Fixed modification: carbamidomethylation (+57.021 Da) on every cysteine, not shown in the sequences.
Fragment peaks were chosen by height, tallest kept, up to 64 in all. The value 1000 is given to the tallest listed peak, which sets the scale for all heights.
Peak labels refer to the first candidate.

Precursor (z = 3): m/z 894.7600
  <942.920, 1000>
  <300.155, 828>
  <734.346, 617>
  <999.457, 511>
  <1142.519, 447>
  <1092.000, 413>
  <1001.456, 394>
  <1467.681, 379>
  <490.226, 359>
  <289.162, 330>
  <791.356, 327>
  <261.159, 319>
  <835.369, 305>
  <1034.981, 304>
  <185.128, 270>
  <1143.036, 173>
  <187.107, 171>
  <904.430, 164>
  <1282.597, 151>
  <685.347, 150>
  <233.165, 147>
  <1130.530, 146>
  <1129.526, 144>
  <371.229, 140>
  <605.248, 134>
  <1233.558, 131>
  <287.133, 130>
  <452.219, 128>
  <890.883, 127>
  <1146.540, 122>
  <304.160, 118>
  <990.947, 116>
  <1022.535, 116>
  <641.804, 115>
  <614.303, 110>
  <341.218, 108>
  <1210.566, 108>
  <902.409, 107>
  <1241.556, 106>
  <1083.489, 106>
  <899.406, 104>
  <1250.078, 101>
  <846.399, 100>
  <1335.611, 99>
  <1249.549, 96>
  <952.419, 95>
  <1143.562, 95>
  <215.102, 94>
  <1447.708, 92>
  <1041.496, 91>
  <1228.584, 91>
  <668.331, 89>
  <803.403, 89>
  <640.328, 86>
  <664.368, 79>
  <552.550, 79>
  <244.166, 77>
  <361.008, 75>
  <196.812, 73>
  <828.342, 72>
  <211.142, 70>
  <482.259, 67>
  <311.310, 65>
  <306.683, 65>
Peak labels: 304.160 -> y2 +ER, 490.226 -> y4 +GE, 605.248 -> y5 +D, 791.356 -> y7 +SV, 904.430 -> y8 +L, 1041.496 -> y9 +H, 1282.597 -> y12 +GPS, 641.804 -> y12++, 1467.681 -> y14 +GQ, 734.346 -> y14++, 835.369 -> y16++ +SN[Deamidated], 899.406 -> y17++ +Q, 942.920 -> y18++ +S, 999.457 -> y19++ +L, 1034.981 -> y20++ +A, 1092.000 -> y21++ +N, 1142.519 -> y22++ +T, 1249.549 -> y24++ +DV, 185.128 -> b2 +LA, 300.155 -> b3 +D, 614.303 -> b6 +VTN, 685.347 -> b7 +A, 287.133 -> y2-NH3, 890.883 -> y17-NH3++, 990.947 -> y19-NH3++, 1083.489 -> y21-NH3++, 482.259 -> b5-H2O, 668.331 -> b7-NH3, 187.107 -> int SV, 215.102 -> int DV
Peptide call: LADVTNALSQSN[Deamidated]GQGPSHLSVDGEER, 0.99
PTMs: deamidation on N12
Chemical formula: C109H176N34O45
Precursor error: +2.0 ppm
Source protein: E3 ubiquitin-protein ligase UBR4 (UBR4, Q5T4S7)
Protein positions: 1603-1628
Observed mass: 2681.258 Da
Order not shown by the fragments: L1-A2, S11-N12, G13-Q14, G15-S17, S20-V21, G23-E24, E25-R26

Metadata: Species of origin: Homo sapiens. Method used for fragmentation: HCD.